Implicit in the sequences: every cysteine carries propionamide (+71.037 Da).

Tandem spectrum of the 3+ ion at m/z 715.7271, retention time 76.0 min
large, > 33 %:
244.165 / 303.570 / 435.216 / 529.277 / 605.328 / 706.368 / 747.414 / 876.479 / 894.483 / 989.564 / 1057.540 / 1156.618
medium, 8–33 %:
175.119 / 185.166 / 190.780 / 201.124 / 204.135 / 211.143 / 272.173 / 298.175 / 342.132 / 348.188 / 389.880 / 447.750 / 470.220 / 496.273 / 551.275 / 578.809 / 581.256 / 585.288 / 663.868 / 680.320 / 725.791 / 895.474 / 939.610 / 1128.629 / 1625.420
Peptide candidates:
- RPELPPGFYVIGLTGISGSGK [0.99]
Modifications: none
Calculated mass: 2144.1630 Da
Explained intensity: 62%
Organism: Bos taurus
Neutral mass: 2144.159 Da
Stretches of unproven order: R1-G7, G15-I16, G18-S19, G20-K21
Peak annotations: 204.135: y2; 348.188: y4; 435.216: y5; 605.328: y7; 706.368: y8; 876.479: y10; 989.564: y11; 747.414: b7; 894.483: b8; 447.750: b8^2; 1057.540: b9; 529.277: b9^2; 1156.618: b10; 578.809: b10^2; 663.868: b12^2; 201.124: int IS; 211.143: int LP

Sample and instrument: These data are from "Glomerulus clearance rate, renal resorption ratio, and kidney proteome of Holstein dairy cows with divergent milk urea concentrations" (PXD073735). The sample comes from Bos taurus. Kidney cortex and medulla powder was lysed, separated by SDS-PAGE, and each lane cut into 10 slices for in-gel trypsin digestion. Peptides were run on EASY-nLC 1200 C18 nanoLC with a Q Exactive HF Orbitrap; slice data merged per animal. The sample: strain: German Holstein; material: kidney cortex and medulla; medium: total mixed ration, 15% crude protein. Enzyme: trypsin. Acquisition instrument: Q Exactive HF.